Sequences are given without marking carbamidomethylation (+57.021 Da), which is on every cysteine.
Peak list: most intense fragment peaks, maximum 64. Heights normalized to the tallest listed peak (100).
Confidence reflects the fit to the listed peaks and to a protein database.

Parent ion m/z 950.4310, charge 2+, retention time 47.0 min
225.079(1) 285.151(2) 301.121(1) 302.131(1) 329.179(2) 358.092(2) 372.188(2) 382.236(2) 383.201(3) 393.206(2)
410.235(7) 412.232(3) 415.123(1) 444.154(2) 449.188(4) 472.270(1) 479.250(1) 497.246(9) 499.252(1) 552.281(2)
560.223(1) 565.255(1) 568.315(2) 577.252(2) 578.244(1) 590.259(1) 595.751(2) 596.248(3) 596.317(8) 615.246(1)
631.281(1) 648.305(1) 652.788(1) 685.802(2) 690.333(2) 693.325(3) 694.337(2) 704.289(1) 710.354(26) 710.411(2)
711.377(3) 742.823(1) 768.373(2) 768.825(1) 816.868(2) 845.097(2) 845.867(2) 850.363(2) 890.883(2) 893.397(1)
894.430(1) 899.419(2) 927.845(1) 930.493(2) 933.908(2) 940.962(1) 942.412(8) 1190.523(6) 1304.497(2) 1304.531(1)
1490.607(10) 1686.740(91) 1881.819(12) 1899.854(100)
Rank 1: NVPVWNPENCIQCNR, probability 0.99
Mods: only the fixed ones | Chemical formula: C79H122N26O25S2 | Monoisotopic mass: 1898.8516 Da | Explained intensity: 76% | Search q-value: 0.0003 | Measured neutral mass: 1898.847 Da
Peak annotations:
225.079(1)[?] 285.151(2)[?] 301.121(1)[?] 302.131(1)[?] 329.179(2)[?] 358.092(2)[?] 372.188(2)[?] 382.236(2)[?] 383.201(3)[?] 393.206(2)[b4-NH3]
410.235(7)[b4] 412.232(3)[?] 415.123(1)[?] 444.154(2)[?] 449.188(4)[y3] 472.270(1)[?] 479.250(1)[?] 497.246(9)[int(PVWN)] 499.252(1)[?] 552.281(2)[?]
560.223(1)[y4-NH3] 565.255(1)[?] 568.315(2)[?] 577.252(2)[y4] 578.244(1)[?] 590.259(1)[?] 595.751(2)[y9++] 596.248(3)[y9++ 13C] 596.317(8)[b5] 615.246(1)[?]
631.281(1)[?] 648.305(1)[?] 652.788(1)[y10++] 685.802(2)[?] 690.333(2)[y5] 693.325(3)[b6-NH3] 694.337(2)[?] 704.289(1)[?] 710.354(26)[b6] 710.411(2)[?]
711.377(3)[?] 742.823(1)[?] 768.373(2)[?] 768.825(1)[?] 816.868(2)[?] 845.097(2)[?] 845.867(2)[?] 850.363(2)[y6] 890.883(2)[?] 893.397(1)[y14++]
894.430(1)[?] 899.419(2)[?] 927.845(1)[?] 930.493(2)[?] 933.908(2)[?] 940.962(1)[?] 942.412(8)[?] 1190.523(6)[y9] 1304.497(2)[?] 1304.531(1)[y10]
1490.607(10)[y11] 1686.740(91)[y13] 1881.819(12)[?] 1899.854(100)[parent]

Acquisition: Digestion: trypsin.